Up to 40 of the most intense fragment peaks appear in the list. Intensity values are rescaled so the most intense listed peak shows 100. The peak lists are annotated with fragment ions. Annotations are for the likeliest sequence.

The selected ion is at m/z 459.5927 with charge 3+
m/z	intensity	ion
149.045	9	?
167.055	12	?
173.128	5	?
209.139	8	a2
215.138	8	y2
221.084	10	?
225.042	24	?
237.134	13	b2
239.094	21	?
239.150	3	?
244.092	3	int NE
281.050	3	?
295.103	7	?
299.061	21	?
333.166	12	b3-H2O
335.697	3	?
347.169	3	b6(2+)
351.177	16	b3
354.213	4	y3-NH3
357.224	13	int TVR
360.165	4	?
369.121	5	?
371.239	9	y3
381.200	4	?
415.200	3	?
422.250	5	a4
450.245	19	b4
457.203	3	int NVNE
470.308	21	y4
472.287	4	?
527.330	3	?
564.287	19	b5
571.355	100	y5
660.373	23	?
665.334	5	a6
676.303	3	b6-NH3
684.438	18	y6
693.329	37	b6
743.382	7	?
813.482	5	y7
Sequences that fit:
* HVNVNEITVRPV (prob. 99%)
PTMs: none
Formula: C60H101N19O18
Theoretical neutral mass: 1375.7572 Da
Error: -0.7 ppm
Backbone bonds with an ion: 9 of 11
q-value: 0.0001
From protein: Uncharacterized oxidoreductase SAV2478 (SAV2478, Q99RF5)
Residues: 220-231
Protein's organism: Staphylococcus aureus
Observed mass: 1375.756 Da
Residues the ladder does not order: H1-V2, P11-V12

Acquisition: The biological source of the sample is Staphylococcus aureus. The study asks how host-mediated stress (acidic pH, neutrophils, murine abscesses) and antibiotic treatment promote antibiotic-tolerant persisters in Staphylococcus aureus. Proteomics of insoluble protein fractions was used to link protein aggregation with dormancy and regrowth. Conditions of this sample: extract: insoluble protein fraction, trypsin digest. The proteins had been digested by trypsin. Tandem mass spectra were obtained on Q Exactive.